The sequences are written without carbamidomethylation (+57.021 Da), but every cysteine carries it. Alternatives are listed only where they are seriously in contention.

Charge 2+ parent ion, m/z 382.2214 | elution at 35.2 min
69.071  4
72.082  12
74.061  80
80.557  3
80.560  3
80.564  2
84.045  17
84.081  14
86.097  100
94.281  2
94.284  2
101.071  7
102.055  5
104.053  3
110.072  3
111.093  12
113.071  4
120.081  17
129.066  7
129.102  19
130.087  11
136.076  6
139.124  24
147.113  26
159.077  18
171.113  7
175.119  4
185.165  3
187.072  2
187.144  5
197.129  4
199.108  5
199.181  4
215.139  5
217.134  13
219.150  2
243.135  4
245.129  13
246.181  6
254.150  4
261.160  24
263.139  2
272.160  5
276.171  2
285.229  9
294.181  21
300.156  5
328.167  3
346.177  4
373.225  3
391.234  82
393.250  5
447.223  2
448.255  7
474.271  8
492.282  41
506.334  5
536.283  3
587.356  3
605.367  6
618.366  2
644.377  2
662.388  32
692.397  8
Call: TGITPFK, confident, 99%
Modifications: none | Chemical formula: C36H58N8O10 | Monoisotopic mass: 762.4276 Da | Share of listed intensity explained: 72% | Cleavages seen: 6 of 6 | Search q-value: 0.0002 | Residues the ladder does not order: none
Fragment ions: 147.113 y1, 294.181 y2, 391.234 y3, 492.282 y4, 605.367 y5, 662.388 y6, 159.077 b2, 272.160 b3, 129.102 y1-H2O, 130.087 y1-NH3, 276.171 y2-H2O, 373.225 y3-H2O, 474.271 y4-H2O, 587.356 y5-H2O, 644.377 y6-H2O, 254.150 b3-H2O, 74.061 a1, 171.113 internal GI, 187.144 internal IT-CO, 197.129 internal IT-H2O, 199.108 internal TP, 215.139 internal IT, 217.134 internal PF-CO, 245.129 internal PF, 328.167 internal TPF-H2O, 346.177 internal TPF, 84.081 Imm-K-NH3, 86.097 Imm-L/I, 120.081 Imm-F

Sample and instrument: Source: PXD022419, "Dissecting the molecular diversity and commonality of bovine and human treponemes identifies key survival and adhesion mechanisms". Recorded for this sample: organism: Treponema phagedenis; material: cell pellet. Proteins were subjected to digestion with trypsin. The instrument was Q Exactive.